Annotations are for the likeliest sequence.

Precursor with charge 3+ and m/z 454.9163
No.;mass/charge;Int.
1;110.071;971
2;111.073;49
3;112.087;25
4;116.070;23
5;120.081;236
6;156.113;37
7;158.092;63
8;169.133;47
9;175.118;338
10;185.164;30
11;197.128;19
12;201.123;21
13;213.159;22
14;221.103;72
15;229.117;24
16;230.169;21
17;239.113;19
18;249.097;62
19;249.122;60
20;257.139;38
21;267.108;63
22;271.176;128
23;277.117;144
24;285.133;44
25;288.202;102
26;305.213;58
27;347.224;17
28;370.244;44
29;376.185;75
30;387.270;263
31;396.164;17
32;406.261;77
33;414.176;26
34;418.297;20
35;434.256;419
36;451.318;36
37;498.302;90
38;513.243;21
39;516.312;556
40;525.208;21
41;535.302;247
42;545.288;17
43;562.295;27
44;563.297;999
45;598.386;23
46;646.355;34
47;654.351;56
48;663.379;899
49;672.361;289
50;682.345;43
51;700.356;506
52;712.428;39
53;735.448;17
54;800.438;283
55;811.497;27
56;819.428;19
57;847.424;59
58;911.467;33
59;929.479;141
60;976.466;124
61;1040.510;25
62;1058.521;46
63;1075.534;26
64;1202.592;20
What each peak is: 175.118 (y1 +R), 288.202 (y2 +L), 387.270 (y3 +V), 516.312 (y4 +E), 663.379 (y5 +F), 800.438 (y6 +H), 929.479 (y7 +E), 434.256 (b1 +(+304.21)-E), 563.297 (b2 +E), 700.356 (b3 +H), 847.424 (b4 +F), 976.466 (b5 +E), 1075.534 (b6 +V), 158.092 (y1-NH3), 271.176 (y2-NH3), 370.244 (y3-NH3), 498.302 (y4-H2O), 646.355 (y5-NH3), 911.467 (y7-H2O), 545.288 (b2-H2O), 682.345 (b3-H2O), 406.261 (a1), 535.302 (a2), 672.361 (a3), 819.428 (a4), 185.164 (int. VL-CO), 201.123 (int. EV-CO), 213.159 (int. VL), 229.117 (int. EV), 239.113 (int. EH-CO), 249.097 (int. EH-H2O), 249.122 (int. FE-CO), 257.139 (int. HF-CO), 267.108 (int. EH), 277.117 (int. FE), 285.133 (int. HF), 376.185 (int. FEV), 396.164 (int. EHF-H2O), 414.176 (int. EHF), 513.243 (int. HFEV), 110.071 (immonium H), 112.087 (immonium R-NH3), 120.081 (immonium F), 305.213 (intact tag), 111.073 (immonium H isotope)
Likeliest peptide: (+304.21)-EEHFEVLR (very strong, 99%)
Modifications: a TMTpro tag on the N-terminus
Formula: C55[13C]7H96N14[15N]2O18
Mass error: +0.5 ppm
Bond coverage: 7 of 7
Taxon: Mus musculus
Precursor neutral mass: 1361.727 Da
Residues the ladder does not order: none

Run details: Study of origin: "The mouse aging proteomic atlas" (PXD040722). The biological source of the sample is Mus musculus. Conditions of this sample: strain: C57BL/6J; genotype: wild type; mixed in run: ages 6, 15, 24 and 30 months. Protease for the digest: trypsin. Which instrument? Orbitrap Fusion Lumos.